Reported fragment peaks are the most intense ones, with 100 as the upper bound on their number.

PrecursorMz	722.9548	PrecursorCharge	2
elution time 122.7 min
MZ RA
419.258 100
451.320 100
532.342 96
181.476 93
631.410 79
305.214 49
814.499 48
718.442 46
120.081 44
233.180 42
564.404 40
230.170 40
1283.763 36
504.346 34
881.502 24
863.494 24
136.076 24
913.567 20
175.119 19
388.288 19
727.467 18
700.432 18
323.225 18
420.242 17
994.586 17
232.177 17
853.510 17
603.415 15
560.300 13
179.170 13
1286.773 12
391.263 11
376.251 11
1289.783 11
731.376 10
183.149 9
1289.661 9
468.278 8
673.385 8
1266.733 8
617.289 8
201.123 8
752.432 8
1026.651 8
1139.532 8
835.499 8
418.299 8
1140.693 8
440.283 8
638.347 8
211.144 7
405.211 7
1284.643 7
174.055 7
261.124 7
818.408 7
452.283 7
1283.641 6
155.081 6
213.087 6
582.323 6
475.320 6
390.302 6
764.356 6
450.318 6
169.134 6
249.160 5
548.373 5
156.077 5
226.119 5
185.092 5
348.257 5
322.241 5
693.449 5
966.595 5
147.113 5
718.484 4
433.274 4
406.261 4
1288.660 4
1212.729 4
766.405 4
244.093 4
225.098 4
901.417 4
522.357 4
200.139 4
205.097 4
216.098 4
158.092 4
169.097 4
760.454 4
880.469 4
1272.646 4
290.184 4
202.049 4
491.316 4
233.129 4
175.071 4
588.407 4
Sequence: [+304.2071]-NLVSYLK[+304.2071] (99%)
Modifications: a TMTpro tag on the N-terminus and a TMTpro tag on K7
Formula: C55[13C]14H115N11[15N]4O17
Precursor error: +0.3 ppm
Cleavages seen: 6 of 6
Residues whose order the peaks leave open: none
Matched peaks: 451.320: y1+ +K[+304.2071]; 564.404: y2+ +L; 727.467: y3+ +Y; 814.499: y4+ +S; 913.567: y5+ +V; 1026.651: y6+ +L; 419.258: b1+ +[+304.2071]-N; 532.342: b2+ +L; 631.410: b3+ +V; 718.442: b4+ +S; 881.502: b5+ +Y; 994.586: b6+ +L; 700.432: b4-H2O+; 863.494: b5-H2O+; 391.263: a1+; 504.346: a2+; 603.415: a3+; 853.510: a5+; 966.595: a6+; 136.076: imm. Y; 305.214: cleaved tag

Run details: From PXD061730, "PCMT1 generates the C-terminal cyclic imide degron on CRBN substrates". The study covers Homo sapiens and Mus musculus. Conditions of this sample: run type: fraction series; material: hippocampus; tmt channels: wild type and Crbn knockout mice (4 each); fraction: 10. Proteolysis was carried out with trypsin. Fragmentation was carried out by HCD, with Orbitrap Eclipse as the instrument.